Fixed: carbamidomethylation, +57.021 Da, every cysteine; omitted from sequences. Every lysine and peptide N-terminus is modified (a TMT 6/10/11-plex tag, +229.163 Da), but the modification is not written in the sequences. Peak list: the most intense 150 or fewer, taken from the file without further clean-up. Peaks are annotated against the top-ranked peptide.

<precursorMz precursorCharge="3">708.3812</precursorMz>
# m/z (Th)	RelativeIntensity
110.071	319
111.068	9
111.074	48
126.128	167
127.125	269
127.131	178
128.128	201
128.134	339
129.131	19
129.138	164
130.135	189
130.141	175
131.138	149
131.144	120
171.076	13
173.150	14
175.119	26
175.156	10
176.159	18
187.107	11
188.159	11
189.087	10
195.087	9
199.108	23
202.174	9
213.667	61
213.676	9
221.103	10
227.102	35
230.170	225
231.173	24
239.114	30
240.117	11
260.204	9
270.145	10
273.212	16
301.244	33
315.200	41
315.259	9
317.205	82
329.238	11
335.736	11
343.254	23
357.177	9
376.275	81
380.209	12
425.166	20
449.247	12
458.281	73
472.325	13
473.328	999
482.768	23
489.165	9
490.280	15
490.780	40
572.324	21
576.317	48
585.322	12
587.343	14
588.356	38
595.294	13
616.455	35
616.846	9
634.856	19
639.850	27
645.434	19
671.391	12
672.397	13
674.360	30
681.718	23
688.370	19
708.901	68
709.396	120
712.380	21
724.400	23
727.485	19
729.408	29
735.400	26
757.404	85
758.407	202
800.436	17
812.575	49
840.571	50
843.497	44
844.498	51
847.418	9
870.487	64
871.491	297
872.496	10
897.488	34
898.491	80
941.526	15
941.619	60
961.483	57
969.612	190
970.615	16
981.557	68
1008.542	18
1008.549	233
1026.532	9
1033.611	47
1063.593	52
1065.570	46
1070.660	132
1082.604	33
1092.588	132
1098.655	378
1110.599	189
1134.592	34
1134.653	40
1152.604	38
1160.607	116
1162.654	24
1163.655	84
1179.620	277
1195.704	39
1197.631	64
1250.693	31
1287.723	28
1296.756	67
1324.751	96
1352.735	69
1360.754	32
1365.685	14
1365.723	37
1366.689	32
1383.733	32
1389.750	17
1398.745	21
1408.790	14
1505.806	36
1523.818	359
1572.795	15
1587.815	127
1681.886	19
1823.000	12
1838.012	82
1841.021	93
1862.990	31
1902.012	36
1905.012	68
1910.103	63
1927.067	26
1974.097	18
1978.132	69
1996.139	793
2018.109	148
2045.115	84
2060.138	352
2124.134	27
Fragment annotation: 473.328 = y2 | 1098.655 = b6-64 | 128.134 = reporter | 127.125 = reporter | 230.170 = tag ion | 128.128 = reporter | 969.612 = b5-64 | 130.135 = reporter | 127.131 = reporter | 130.141 = reporter | 126.128 = reporter | 129.138 = reporter | 131.138 = reporter | 131.144 = reporter | 1324.751 = b8-64 | 376.275 = y1 | 961.483 = y6 | 840.571 = b4-64 | 1033.611 = b5 | 1134.653 = a6 | 1195.704 = b7-64 | 588.356 = y3 | 897.488 = y6-64 | 231.173 = tag ion isotope | 1162.654 = b6 | 129.131 = reporter | 727.485 = b3-64 | 800.436 = y5-64 | 970.615 = b5-64 isotope | 671.391 = y4-64 | 1026.532 = y7-64
Top candidate: M[Oxidation]KGLEEPEM[Oxidation]DPK (prob. 0.90)
Calculated mass: 2122.1259 Da | Precursor mass error: -1.9 ppm | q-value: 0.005 | Source protein: Heterogeneous nuclear ribonucleoprotein U-like protein 2 (HNRNPUL2, Q1KMD3) | Location: 495-506 | Taxon: Homo sapiens | Stretches of unproven order: M1-E5, P7-M9

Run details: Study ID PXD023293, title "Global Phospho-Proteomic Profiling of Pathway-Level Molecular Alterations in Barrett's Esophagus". The sample material stems from Homo sapiens. Experimental condition: material: esophageal biopsy; multiplexed: Barrett's esophagus, paired adjacent normal and non-Barrett's control biopsies. Enzyme used for proteolysis: trypsin. Acquired on Q Exactive HF-X. The software merged each recognised isotope cluster into one peak at charge 1.